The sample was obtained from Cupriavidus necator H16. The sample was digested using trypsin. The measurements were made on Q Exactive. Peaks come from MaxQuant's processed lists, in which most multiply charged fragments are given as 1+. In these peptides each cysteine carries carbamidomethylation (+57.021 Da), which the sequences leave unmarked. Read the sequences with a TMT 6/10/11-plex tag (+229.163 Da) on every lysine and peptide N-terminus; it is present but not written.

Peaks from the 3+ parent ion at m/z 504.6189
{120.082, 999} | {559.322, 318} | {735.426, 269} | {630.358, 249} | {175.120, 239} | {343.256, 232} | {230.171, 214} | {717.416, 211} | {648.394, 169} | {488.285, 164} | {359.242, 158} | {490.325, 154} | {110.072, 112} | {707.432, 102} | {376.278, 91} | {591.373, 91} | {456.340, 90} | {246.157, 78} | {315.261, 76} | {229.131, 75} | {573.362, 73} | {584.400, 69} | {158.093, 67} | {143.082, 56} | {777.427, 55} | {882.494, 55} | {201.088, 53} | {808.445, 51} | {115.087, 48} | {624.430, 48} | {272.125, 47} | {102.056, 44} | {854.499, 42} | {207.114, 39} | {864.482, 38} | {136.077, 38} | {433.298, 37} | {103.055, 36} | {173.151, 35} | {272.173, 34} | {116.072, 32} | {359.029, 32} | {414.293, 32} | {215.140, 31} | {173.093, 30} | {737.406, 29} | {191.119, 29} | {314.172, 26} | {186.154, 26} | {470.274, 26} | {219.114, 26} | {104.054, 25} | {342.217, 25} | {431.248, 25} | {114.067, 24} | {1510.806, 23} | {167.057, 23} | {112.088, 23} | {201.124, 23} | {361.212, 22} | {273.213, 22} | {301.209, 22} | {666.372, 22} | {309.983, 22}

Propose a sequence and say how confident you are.
LFTGSFAAEIAR
Reliability: 0.99
Could also be: none in contention

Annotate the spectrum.
175.12: y1
246.16: y2
359.24: y3
488.29: y4
559.32: y5
630.36: y6
777.43: y7
343.26: b1
490.33: b2
591.37: b3
648.39: b4
735.43: b5
882.49: b6
158.09: y1-NH3
229.13: y2-NH3
342.22: y3-NH3
470.27: y4-H2O
573.36: b3-H2O
717.42: b5-H2O
864.48: b6-H2O
315.26: a1
707.43: a5
854.50: a6
115.09: internal AA-CO
143.08: internal AA
173.09: internal AE-CO
191.12: internal FA-CO
201.09: internal AE
219.11: internal FA
272.13: internal AAE
314.17: internal AEI
102.06: E immonium
112.09: R-NH3 immonium
120.08: F immonium
230.17: intact tag

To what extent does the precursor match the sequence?
The m/z calculates to 504.6188, so the error is +0.1 ppm.